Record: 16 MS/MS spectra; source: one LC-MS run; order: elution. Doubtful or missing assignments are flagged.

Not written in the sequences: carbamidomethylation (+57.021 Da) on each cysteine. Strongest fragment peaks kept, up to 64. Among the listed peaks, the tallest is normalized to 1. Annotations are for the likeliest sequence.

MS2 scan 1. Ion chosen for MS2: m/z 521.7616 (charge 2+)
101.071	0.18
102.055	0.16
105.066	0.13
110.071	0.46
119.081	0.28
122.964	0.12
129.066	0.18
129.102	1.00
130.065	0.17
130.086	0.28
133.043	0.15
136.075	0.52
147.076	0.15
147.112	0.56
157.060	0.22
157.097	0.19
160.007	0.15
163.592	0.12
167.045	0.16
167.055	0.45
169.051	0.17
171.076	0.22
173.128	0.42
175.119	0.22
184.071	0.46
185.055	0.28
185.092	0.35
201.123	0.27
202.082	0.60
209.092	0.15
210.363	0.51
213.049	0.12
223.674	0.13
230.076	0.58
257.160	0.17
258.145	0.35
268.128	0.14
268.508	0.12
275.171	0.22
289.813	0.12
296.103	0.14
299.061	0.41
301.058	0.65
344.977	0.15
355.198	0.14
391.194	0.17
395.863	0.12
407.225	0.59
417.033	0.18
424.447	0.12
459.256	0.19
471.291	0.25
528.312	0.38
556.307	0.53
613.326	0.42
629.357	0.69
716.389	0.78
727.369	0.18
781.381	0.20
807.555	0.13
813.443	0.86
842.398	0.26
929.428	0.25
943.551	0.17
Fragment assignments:
147.112	y(1) +K
275.171	y(2) +Q
459.256	y(4) +PS
556.307	y(5) +P
613.326	y(6) +G
727.369	y(7) +N
842.398	y(8) +D
929.428	y(9) +S
201.123	b(2) +LS
129.102	y(1)-H2O
130.086	y(1)-NH3
257.160	y(2)-H2O
258.145	y(2)-NH3
173.128	a(2)
101.071	Q immonium
Proposed sequence: LSDNGPPSQK [99%]
Modified residues: none
Elemental formula: C43H71N13O17
Theoretical neutral mass: 1041.5091 Da
Order taken from the database: P7-S8

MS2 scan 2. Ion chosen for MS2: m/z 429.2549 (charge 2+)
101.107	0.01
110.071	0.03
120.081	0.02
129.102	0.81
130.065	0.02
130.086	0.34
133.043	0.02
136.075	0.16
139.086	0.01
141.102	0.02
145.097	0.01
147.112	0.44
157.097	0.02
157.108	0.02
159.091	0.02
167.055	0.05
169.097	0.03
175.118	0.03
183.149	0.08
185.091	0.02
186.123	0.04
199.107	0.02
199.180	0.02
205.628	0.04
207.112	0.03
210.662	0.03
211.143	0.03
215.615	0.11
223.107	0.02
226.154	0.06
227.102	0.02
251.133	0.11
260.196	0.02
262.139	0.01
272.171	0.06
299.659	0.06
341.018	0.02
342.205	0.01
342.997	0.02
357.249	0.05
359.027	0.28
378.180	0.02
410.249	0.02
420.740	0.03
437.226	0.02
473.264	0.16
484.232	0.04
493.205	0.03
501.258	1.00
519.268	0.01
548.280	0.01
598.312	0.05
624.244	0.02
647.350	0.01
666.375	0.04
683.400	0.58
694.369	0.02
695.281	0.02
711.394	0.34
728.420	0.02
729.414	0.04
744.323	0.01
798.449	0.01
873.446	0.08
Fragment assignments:
147.112	y(1) +K
260.196	y(2) +I
357.249	y(3) +P
729.414	y(6) +DKE
501.258	b(4)
251.133	b(4)^2
598.312	b(5) +P
299.659	b(5)^2
711.394	b(6) +I
129.102	y(1)-H2O
130.086	y(1)-NH3
227.102	b(2)-NH3
484.232	b(4)-NH3
694.369	b(6)-NH3
101.107	a(1)
473.264	a(4)
683.400	a(6)
420.740	precursor-NH3^2
183.149	internal-PI-CO
211.143	internal-PI
Proposed sequence: KDKEPIK [55%]; or none of these [45%]

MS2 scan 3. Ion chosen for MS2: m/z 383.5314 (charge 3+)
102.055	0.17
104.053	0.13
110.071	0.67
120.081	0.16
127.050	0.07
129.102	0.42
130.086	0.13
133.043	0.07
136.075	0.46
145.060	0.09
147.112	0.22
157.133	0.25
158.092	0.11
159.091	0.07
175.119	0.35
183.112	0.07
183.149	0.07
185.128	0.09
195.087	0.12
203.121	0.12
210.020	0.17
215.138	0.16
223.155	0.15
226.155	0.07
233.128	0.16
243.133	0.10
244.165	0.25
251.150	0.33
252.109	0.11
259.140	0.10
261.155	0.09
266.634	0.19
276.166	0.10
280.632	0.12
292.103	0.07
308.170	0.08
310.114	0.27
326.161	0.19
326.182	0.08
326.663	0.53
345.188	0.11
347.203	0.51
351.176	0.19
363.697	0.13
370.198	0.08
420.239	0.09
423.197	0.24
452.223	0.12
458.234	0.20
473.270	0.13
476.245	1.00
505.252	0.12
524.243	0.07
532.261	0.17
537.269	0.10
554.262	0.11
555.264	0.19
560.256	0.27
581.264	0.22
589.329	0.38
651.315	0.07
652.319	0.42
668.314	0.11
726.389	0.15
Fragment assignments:
175.119	y(1) +R
276.166	y(2) +T
347.203	y(3) +A
476.245	y(4) +E
589.329	y(5) +I
726.389	y(6) +H
363.697	y(6)^2
420.239	y(7)^2 +L
326.182	y(8)^3 +H
345.188	y(9)^3 +G
310.114	b(3) +DGH
423.197	b(4) +L
560.256	b(5) +H
280.632	b(5)^2
158.092	y(1)-NH3
259.140	y(2)-NH3
458.234	y(4)-H2O
292.103	b(3)-H2O
145.060	a(2)
532.261	a(5)
308.170	internal-GHL
102.055	E immonium
110.071	H immonium
Proposed sequence: DGHLHIEATR [99%]
Modified residues: none
Elemental formula: C48H77N17O16
Theoretical neutral mass: 1147.5734 Da
Order taken from the database: none

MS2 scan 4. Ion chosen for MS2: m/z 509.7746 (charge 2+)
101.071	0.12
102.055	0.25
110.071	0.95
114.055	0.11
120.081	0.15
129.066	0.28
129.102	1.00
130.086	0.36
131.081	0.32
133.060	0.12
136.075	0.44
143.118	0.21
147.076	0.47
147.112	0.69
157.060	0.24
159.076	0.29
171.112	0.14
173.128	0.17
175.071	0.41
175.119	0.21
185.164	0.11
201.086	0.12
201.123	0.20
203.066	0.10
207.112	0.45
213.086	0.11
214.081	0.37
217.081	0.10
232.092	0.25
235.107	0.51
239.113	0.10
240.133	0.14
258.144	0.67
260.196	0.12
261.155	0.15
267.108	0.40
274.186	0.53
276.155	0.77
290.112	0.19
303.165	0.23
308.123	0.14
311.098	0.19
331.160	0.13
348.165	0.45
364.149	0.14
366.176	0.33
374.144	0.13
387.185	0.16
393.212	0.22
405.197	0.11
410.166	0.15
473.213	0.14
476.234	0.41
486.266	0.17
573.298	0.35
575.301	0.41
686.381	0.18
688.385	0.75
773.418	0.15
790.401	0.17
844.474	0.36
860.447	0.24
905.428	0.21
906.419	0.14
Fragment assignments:
147.112	y(1) +K
276.155	y(2) +E
405.197	y(3) +E
476.234	y(4) +A
575.301	y(5) +V
688.385	y(6) +L
844.474	y(8) +GV
175.071	b(2) +SS
232.092	b(3) +G
331.160	b(4) +V
129.102	y(1)-H2O
130.086	y(1)-NH3
258.144	y(2)-H2O
387.185	y(3)-H2O
157.060	b(2)-H2O
214.081	b(3)-H2O
147.076	a(2)
303.165	a(4)
102.055	E immonium
Proposed sequence: SSGVLVAEEK [99%]
Modified residues: none
Elemental formula: C43H75N11O17
Theoretical neutral mass: 1017.5342 Da
Order taken from the database: none

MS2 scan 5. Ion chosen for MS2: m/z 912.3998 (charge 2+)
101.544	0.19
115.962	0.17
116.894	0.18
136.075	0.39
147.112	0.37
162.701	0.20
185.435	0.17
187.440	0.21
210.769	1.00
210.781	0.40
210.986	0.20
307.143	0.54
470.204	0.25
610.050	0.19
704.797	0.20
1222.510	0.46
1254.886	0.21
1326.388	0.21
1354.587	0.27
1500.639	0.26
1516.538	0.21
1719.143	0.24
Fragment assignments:
147.112	y(1) +K
307.143	y(2) +C
470.204	y(3) +Y
1222.510	y(10)
1354.587	b(13)
136.075	Y immonium
Proposed sequence: LDSTNANSHEGEVYCK [90%]
Modified residues: only the fixed ones
Elemental formula: C74H114N22O30S
Theoretical neutral mass: 1822.7792 Da
Order taken from the database: L1-A6, N7-V13

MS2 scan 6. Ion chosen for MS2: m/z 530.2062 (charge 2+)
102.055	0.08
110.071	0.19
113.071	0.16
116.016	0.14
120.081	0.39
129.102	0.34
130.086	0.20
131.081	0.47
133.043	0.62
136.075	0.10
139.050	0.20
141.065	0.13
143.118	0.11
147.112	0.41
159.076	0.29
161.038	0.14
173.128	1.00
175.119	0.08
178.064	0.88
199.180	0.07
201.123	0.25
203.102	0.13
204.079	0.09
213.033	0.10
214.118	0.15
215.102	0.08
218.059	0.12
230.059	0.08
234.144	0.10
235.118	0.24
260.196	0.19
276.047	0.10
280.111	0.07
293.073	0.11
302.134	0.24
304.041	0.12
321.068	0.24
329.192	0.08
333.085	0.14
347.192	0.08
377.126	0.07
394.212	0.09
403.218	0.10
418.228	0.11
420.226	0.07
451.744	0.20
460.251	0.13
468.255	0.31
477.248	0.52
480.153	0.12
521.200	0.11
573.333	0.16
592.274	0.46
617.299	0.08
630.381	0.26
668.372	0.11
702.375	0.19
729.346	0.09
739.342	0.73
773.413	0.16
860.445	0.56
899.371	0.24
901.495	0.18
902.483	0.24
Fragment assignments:
147.112	y(1) +K
260.196	y(2) +I
420.226	y(3) +C
477.248	y(4) +G
592.274	y(5) +D
739.342	y(6) +F
899.371	y(7) +C
321.068	b(2) +CC
129.102	y(1)-H2O
130.086	y(1)-NH3
133.043	a(1)
293.073	a(2)
521.200	precursor-H2O^2
333.085	internal-DGC
480.153	internal-CFDG
120.081	F immonium
Proposed sequence: CCFDGCIK [99%]
Modified residues: only the fixed ones
Elemental formula: C42H66N12O14S3
Theoretical neutral mass: 1058.3984 Da
Order taken from the database: none

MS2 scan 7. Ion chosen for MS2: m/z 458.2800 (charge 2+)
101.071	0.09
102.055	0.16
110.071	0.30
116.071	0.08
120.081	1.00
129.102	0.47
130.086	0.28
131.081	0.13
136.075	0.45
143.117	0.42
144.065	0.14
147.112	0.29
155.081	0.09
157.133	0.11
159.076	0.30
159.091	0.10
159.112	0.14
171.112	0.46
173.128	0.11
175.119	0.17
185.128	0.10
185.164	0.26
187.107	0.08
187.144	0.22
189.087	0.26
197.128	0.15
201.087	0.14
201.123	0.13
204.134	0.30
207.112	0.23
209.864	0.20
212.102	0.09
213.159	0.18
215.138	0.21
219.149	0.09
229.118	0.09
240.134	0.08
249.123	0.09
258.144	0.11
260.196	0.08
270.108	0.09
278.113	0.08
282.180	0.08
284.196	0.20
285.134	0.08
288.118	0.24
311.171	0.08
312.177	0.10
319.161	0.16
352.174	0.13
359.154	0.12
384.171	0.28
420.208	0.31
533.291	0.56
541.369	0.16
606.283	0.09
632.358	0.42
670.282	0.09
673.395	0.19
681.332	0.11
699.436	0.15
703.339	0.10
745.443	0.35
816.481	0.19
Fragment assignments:
147.112	y(1) +K
204.134	y(2) +G
319.161	y(3) +D
420.208	y(4) +T
533.291	y(5) +L
632.358	y(6) +V
745.443	y(7) +I
816.481	y(8) +A
171.112	b(2) +VA
284.196	b(3) +I
129.102	y(1)-H2O
130.086	y(1)-NH3
187.107	y(2)-NH3
258.144	y(5)-H2O^2
143.117	a(2)
Proposed sequence: VAIVLTDGK [98%]
Modified residues: none
Elemental formula: C41H74N10O13
Theoretical neutral mass: 914.5437 Da
Order taken from the database: none

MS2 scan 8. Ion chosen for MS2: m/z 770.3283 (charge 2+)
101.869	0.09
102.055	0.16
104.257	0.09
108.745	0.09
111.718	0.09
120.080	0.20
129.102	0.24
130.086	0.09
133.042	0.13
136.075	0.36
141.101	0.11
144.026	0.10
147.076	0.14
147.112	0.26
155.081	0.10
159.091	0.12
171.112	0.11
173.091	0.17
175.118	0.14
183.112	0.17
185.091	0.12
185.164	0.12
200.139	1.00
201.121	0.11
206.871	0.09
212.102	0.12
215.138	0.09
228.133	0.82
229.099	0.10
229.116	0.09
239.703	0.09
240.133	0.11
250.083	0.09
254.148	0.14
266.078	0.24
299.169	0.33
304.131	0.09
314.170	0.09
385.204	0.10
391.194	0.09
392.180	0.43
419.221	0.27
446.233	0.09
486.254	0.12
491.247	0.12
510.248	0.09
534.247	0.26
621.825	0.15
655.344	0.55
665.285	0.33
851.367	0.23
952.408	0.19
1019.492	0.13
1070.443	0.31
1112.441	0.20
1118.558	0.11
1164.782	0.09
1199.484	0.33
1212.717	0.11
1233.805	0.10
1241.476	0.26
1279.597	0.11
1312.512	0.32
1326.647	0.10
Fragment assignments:
147.112	y(1) +K
419.221	y(4) +GNT
534.247	y(5) +D
665.285	y(6) +M
851.367	y(7) +W
952.408	y(8) +T
1112.441	y(9) +C
1241.476	y(10) +E
1312.512	y(11) +A
228.133	b(2) +NL
299.169	b(3) +A
129.102	y(1)-H2O
130.086	y(1)-NH3
200.139	a(2)
314.170	internal-LAE
102.055	E immonium
133.042	C(cam) immonium
159.091	W immonium
Proposed sequence: NLAECTWMDGNTK [90%]
Modified residues: only the fixed ones
Elemental formula: C63H98N18O23S2
Theoretical neutral mass: 1538.6494 Da
Order taken from the database: N1-L2, G10-T12

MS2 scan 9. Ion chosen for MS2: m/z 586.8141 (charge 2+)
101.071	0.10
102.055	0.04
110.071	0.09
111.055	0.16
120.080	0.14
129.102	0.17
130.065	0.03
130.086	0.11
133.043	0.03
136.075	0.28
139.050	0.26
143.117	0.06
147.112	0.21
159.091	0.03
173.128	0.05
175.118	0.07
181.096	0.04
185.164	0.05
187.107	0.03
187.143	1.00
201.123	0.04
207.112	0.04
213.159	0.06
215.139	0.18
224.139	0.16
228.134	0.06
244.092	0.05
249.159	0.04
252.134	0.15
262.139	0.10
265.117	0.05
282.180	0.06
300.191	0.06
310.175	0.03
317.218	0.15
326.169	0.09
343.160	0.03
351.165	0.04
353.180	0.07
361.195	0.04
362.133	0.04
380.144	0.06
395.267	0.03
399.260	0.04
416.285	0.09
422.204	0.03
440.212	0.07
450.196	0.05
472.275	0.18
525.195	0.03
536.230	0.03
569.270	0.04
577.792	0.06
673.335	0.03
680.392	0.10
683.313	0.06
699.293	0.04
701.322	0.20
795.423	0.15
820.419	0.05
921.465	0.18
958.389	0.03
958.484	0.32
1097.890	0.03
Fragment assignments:
147.112	y(1) +K
317.218	y(3) +GI
416.285	y(4) +V
680.392	y(6) +TY
795.423	y(7) +D
958.484	y(8) +Y
215.139	b(2) +TL
129.102	y(1)-H2O
130.086	y(1)-NH3
300.191	y(3)-NH3
399.260	y(4)-NH3
187.143	a(2)
265.117	internal-TY
362.133	internal-YDT-H2O
380.144	internal-YDT
136.075	Y immonium
Proposed sequence: TLYDTYVGIK [99%]
Modified residues: none
Elemental formula: C55H85N11O17
Theoretical neutral mass: 1171.6125 Da
Order taken from the database: T1-L2, T5-Y6, G8-I9

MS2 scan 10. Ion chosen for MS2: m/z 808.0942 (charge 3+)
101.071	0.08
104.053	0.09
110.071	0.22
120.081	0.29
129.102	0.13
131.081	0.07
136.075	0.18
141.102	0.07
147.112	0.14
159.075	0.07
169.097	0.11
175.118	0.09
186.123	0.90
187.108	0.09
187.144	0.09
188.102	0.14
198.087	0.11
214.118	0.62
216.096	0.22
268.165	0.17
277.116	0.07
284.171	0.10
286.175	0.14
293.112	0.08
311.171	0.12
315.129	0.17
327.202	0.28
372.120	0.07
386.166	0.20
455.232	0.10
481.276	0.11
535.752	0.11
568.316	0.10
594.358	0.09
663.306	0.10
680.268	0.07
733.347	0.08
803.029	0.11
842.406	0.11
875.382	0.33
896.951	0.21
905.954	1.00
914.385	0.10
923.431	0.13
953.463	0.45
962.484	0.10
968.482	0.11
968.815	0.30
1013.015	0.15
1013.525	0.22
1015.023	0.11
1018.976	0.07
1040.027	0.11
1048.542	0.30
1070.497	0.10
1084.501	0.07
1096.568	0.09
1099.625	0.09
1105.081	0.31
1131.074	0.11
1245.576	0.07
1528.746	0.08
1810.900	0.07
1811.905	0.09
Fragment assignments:
147.112	y(1) +K
284.171	y(2) +H
455.232	y(4) +GN
568.316	y(5) +I
1099.625	y(9)
1810.900	y(16)
905.954	y(16)^2
962.484	y(17)^2 +I
1013.015	y(18)^2 +T
1048.542	y(19)^2 +A
1105.081	y(20)^2 +I
214.118	b(2) +NV
327.202	b(3) +I
129.102	y(1)-H2O
896.951	y(16)-H2O^2
1040.027	y(19)-NH3^2
1096.568	y(20)-NH3^2
481.276	b(5)-H2O
594.358	b(6)-H2O
186.123	a(2)
268.165	internal-IPG
286.175	internal-IAT
110.071	H immonium
136.075	Y immonium
1013.525	y(18)^2 M+1
1811.905	y(16) M+1
Proposed sequence: NVIATIPGSEEPDRYVLIGNHK [90%]
Modified residues: none
Elemental formula: C107H172N30O34
Theoretical neutral mass: 2421.2652 Da
Order taken from the database: N1-V2, P7-D13, R14-L17, G19-N20

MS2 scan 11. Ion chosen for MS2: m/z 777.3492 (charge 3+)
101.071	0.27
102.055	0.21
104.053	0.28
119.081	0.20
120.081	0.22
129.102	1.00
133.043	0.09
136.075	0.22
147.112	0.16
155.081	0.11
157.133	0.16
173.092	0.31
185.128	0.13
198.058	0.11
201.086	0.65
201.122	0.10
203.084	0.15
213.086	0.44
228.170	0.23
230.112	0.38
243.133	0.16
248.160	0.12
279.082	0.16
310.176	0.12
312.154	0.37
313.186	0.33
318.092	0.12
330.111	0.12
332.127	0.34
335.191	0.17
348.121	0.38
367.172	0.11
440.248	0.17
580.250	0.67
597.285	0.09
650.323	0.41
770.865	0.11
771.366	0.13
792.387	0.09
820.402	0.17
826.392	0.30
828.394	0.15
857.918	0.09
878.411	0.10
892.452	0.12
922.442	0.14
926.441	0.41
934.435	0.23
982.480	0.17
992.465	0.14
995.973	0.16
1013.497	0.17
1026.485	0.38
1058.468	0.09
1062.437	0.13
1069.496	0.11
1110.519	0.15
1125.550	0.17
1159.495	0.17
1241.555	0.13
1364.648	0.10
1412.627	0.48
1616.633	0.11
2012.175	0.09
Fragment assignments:
147.112	y(1) +K
248.160	y(2) +T
335.191	y(3) +S
597.285	y(5) +FD
826.392	y(7) +TQ
982.480	y(9) +GV
1412.627	y(13)
770.865	y(14)^2 +K
820.402	y(15)^2 +V
926.441	y(17)^2 +PD
201.086	b(2) +AE
348.121	b(3) +M[Oxidation]
129.102	y(1)-H2O
330.111	b(3)-H2O
173.092	a(2)
312.154	internal-PDV
440.248	internal-PDVK
101.071	Q immonium
102.055	E immonium
104.053	M immonium
120.081	F immonium
771.366	y(14)^2 M+1
Proposed sequence: AEM[Oxidation]MPDVKPDMSGVTQFDSTK [90%]; or AEMM[Oxidation]PDVKPDMSGVTQFDSTK [5%]
Modified residues: oxidation on M3
Elemental formula: C97H156N24O36S3
Theoretical neutral mass: 2329.0276 Da
Order taken from the database: A1-E2, P5-D6, P9-S12, G13-V14, T15-Q16, F17-D18

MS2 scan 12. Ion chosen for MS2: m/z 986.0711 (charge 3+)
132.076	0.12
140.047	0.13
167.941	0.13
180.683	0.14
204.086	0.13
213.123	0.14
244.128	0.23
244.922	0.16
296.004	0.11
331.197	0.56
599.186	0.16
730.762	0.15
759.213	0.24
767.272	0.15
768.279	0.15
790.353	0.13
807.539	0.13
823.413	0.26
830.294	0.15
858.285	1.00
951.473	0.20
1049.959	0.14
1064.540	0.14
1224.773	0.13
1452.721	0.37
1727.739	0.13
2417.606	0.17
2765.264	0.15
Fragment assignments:
331.197	y(3) +PSK
823.413	y(7)
951.473	y(8) +Q
1452.721	y(13)
1049.959	y(18)^2
599.186	b(5)
759.213	b(6) +C
858.285	b(7) +V
830.294	a(7)
Proposed sequence: AHDCDCVPDCNCPSGFLQYSIEPSK [90%]
Modified residues: only the fixed ones
Elemental formula: C122H182N34O44S4
Theoretical neutral mass: 2955.1932 Da
Order taken from the database: A1-D5, P8-C12, P13-L17, Y19-E22, P23-K25

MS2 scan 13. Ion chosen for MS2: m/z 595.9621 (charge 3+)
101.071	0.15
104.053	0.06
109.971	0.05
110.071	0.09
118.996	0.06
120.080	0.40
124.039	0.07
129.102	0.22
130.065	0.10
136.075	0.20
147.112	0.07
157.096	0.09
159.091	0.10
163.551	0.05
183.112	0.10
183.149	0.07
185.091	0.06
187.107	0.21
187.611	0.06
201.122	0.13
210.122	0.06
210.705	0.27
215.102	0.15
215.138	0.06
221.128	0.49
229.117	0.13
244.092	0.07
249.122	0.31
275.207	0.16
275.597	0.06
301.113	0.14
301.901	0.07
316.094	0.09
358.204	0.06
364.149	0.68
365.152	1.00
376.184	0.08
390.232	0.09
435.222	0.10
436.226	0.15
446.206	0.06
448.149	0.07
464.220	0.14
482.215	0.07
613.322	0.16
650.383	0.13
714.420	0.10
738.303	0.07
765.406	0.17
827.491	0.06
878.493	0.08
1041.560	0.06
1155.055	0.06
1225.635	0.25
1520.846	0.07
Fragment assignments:
147.112	y(1) +K
275.207	y(2) +K
390.232	y(3) +D
650.383	y(5) +FL
765.406	y(6) +D
878.493	y(7) +L
1041.560	y(8) +Y
1225.635	y(10) +PS
613.322	y(10)^2
229.117	b(2) +ID
129.102	y(1)-H2O
187.107	y(3)-NH3^2
201.122	a(2)
301.113	internal-DQG
376.184	internal-LDF
448.149	internal-DQGM[Oxidation]
101.071	Q immonium
104.053	M immonium
120.080	F immonium
136.075	Y immonium
Proposed sequence: IDQGM[Oxidation]PSYLDFLDKK [99%]
Modified residues: oxidation on M5
Elemental formula: C80H124N18O26S
Theoretical neutral mass: 1784.8655 Da
Order taken from the database: I1-D2, Q3-M5, P6-S7, F11-L12

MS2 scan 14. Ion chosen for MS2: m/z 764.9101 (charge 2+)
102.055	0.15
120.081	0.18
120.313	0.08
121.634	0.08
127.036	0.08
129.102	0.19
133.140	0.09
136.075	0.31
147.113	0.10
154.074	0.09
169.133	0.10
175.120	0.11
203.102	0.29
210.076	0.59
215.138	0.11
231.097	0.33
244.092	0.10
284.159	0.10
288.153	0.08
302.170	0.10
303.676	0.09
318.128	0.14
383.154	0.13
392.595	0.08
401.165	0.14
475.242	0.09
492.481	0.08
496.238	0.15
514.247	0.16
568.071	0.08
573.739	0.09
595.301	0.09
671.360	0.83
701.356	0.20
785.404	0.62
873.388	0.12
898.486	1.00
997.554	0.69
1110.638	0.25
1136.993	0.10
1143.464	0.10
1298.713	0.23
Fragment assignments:
175.120	y(1) +R
475.242	y(3) +NW
671.360	y(5) +PV
785.404	y(6) +N
898.486	y(7) +L
997.554	y(8) +V
1110.638	y(9) +L
1298.713	y(11) +ST
231.097	b(2) +TE
318.128	b(3) +S
401.165	b(4)-H2O
514.247	b(5)-H2O
203.102	a(2)
215.138	internal-TL
284.159	internal-STL-H2O
302.170	internal-STL
102.055	E immonium
Proposed sequence: TESTLVLNPVNWR [99%]
Modified residues: none
Elemental formula: C68H109N19O21
Theoretical neutral mass: 1527.8045 Da
Order taken from the database: T1-E2, P9-V10, N11-W12

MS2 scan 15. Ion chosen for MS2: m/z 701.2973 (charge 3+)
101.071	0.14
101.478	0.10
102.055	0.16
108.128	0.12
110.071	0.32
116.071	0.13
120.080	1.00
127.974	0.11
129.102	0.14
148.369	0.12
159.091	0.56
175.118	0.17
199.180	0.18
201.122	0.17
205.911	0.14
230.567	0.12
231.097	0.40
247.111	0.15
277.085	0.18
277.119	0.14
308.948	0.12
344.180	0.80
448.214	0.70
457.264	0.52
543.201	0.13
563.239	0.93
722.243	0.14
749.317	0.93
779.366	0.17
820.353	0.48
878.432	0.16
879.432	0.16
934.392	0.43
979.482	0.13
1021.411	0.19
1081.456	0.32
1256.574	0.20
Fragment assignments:
175.118	y(1) +R
448.214	y(4) +SEG
563.239	y(5) +D
749.317	y(6) +W
820.353	y(7) +A
934.392	y(8) +N
1081.456	y(9) +F
1021.411	b(10)
543.201	b(6)-H2O
101.071	a(2)
277.085	internal-M[Oxidation]E
102.055	E immonium
120.080	F immonium
159.091	W immonium
Proposed sequence: AGSESEIM[Oxidation]EAFNAWDSEGR [90%]
Modified residues: oxidation on M8
Elemental formula: C87H128N24O35S
Theoretical neutral mass: 2100.8695 Da
Order taken from the database: A1-A10, S16-G18

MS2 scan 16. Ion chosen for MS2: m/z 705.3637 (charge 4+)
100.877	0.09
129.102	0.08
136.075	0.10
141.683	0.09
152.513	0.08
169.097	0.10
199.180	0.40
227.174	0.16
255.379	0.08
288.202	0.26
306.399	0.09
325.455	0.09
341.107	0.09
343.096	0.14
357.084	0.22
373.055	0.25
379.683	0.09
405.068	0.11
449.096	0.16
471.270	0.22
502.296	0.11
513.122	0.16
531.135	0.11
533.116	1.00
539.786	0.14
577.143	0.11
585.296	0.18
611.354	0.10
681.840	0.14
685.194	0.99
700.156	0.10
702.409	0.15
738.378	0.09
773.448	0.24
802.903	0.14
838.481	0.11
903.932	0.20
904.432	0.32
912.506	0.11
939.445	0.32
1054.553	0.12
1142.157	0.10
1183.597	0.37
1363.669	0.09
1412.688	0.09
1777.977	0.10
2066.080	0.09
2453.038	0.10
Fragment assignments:
288.202	y(2) +IR
502.296	y(4) +VD
702.409	y(6) +SL
773.448	y(7) +A
471.270	y(9)^2 +PA
585.296	b(5)
681.840	b(12)^2
738.378	b(13)^2 +I
802.903	b(14)^2 +E
903.932	b(16)^2 +SD
939.445	b(17)^2 +A
904.432	b(16)^2 M+1
Proposed sequence: GREELPPAIFHDIESDAPAASLVDIR [90%]
Modified residues: none
Elemental formula: C124H196N34O41
Theoretical neutral mass: 2817.4297 Da
Order taken from the database: G1-L5, P6-D12, S15-D16, P18-A19, S21-L22, V23-D24, I25-R26

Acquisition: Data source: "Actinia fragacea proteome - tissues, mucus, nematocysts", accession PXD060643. Species of origin: Actinia fragacea. Experimental condition: extract: SDT buffer protein extract, trypsin digest. Proteolysis was carried out with trypsin. Analysis was carried out on Q Exactive HF.